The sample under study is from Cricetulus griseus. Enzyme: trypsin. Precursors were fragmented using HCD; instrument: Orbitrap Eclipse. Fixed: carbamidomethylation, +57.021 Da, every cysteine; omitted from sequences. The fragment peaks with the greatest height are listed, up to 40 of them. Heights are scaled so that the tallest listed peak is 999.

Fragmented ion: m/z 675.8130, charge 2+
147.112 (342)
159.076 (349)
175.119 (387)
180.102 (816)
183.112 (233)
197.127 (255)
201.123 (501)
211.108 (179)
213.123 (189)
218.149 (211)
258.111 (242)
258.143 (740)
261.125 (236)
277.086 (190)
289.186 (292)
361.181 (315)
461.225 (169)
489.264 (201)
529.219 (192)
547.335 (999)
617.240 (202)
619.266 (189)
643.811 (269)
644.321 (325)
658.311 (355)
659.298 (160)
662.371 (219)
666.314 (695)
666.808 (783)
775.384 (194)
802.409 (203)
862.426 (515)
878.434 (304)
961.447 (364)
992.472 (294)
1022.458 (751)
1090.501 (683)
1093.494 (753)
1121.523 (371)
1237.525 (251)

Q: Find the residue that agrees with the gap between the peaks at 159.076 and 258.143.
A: A gap of 99.067 fits valine (V), residue mass 99.068.

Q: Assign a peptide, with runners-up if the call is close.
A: TGVACSVSQAQKD
How sure: 90%
Other contenders: nothing close

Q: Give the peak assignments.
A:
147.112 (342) none
159.076 (349) b2
175.119 (387) none
180.102 (816) none
183.112 (233) none
197.127 (255) none
201.123 (501) none
211.108 (179) none
213.123 (189) none
218.149 (211) none
258.111 (242) none
258.143 (740) b3
261.125 (236) none
277.086 (190) none
289.186 (292) none
361.181 (315) none
461.225 (169) none
489.264 (201) none
529.219 (192) none
547.335 (999) none
617.240 (202) none
619.266 (189) none
643.811 (269) none
644.321 (325) none
658.311 (355) y6-H2O
659.298 (160) y6-NH3
662.371 (219) none
666.314 (695) none
666.808 (783) parent-H2O++
775.384 (194) y7
802.409 (203) none
862.426 (515) y8
878.434 (304) none
961.447 (364) b10
992.472 (294) none
1022.458 (751) y9
1090.501 (683) none
1093.494 (753) y10
1121.523 (371) none
1237.525 (251) none

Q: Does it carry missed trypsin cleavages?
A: Missed cleavages: 1; C-terminal to K12.